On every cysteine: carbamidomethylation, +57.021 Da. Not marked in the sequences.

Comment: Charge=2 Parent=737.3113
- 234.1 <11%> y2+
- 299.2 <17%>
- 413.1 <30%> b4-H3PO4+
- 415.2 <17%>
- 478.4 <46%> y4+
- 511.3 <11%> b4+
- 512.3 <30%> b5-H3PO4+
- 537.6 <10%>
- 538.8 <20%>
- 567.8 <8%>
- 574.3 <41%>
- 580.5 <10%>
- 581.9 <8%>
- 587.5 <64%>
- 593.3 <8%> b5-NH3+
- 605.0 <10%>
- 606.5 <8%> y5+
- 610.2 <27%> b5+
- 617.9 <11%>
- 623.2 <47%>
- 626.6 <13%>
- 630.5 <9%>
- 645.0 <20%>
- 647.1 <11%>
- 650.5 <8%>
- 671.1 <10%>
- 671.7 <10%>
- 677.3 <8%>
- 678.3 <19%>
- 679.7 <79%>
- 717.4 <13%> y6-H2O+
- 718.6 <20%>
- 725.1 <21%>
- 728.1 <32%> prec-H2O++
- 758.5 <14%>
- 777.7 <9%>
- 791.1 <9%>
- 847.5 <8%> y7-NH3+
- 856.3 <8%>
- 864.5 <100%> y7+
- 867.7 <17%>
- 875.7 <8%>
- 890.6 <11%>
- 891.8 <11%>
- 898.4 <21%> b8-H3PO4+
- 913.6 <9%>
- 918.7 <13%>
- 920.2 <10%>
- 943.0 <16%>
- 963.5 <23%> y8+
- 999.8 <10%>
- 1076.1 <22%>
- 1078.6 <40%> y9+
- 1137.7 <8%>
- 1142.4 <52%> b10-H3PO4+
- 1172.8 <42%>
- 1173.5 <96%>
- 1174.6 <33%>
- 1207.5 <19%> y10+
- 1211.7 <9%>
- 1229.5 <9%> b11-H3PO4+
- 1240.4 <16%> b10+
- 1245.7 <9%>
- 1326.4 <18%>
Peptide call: S[Phospho]VEDVEEQMLSK (prob. 99%)
Calculated monoisotopic mass: 1472.6106 Da
Precursor mass error: -1.7 ppm
Intensity explained: 37%
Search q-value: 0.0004
Precursor neutral mass: 1472.608 Da
Stretches of unproven order: S1-V2, M9-L10, S11-K12

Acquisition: Recorded for this sample: organism: Chlamydomonas reinhardtii; material: cells; genotype: wild type; medium: photoautotrophic, nitrogen-deficient, air with 5% CO2. Digestion enzyme: trypsin. Instrument = LTQ Orbitrap. Fragments were measured at unit resolution, so match them within 0.5 m/z.